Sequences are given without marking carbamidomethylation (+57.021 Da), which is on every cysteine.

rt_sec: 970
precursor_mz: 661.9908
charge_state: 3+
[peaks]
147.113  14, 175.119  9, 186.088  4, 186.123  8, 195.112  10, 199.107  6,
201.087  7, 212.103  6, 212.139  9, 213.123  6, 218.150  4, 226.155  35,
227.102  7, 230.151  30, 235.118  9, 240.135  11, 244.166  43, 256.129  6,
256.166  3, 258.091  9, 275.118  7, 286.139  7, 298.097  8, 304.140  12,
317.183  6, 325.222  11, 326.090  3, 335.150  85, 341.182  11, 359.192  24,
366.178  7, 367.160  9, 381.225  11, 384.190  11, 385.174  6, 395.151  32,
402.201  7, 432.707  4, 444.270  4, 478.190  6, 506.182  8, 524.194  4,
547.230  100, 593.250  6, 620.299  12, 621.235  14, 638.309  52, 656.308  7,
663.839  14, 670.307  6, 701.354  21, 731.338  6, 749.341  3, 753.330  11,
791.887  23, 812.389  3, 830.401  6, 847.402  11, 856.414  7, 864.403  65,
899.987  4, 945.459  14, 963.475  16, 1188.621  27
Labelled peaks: 147.113 y1, 244.166 y2, 381.225 y3, 638.309 y5, 864.403 y7, 432.707 y7²⁺, 963.475 y8, 1188.621 y10, 791.887 y13²⁺, 856.414 y14²⁺, 402.201 b3, 226.155 y2-H2O, 749.341 y6-H2O, 945.459 y8-H2O, 847.402 y14-H2O²⁺, 256.129 b2-NH3, 384.190 b3-H2O, 385.174 b3-NH3, 656.308 p-NH3³⁺, 325.222 int PKV, 395.151 int PCH, 524.194 int EPCH, 620.299 int PCHPK
Plausible peptides:
  (carb)-TKEPCHPKVPEPCHPK | very high
Modified residues: carbamylation on the N-terminus
Theoretical neutral mass: 1982.9455 Da
Intensity explained: 44%
Bonds covered: 9 of 15
Order not fixed by the main ion series: T1-K2, P4-H6, P7-K8, P10-E11, P12-C13

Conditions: Species: Homo sapiens. Recorded for this sample: material: lung tissue; clinical group: lung squamous cell carcinoma tumor; method: label-free LC-MS/MS, Q Exactive, basic reversed-phase fractionation; fraction: bRPLC fraction 05. Digested with trypsin. Fragmentation method: HCD.